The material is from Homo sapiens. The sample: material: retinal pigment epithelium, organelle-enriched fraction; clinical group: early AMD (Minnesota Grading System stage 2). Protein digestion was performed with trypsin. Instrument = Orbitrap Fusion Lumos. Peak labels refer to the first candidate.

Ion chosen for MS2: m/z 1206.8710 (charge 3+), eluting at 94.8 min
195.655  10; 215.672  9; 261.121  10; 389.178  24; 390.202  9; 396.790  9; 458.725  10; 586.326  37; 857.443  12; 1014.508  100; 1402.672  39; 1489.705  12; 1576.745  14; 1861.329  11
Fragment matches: 390.202: y3 +SQR; 586.326: y5 +PV; 1014.508: y9; 1402.672: y12 +PYQ; 1489.705: y13 +S; 1576.745: y14 +S; 261.121: int. PY; 389.178: int. PYQ
Proposed sequence: SGEELDGFEGEASSTSMISGASSPYQPTTEPVSQR
Reliability: 60%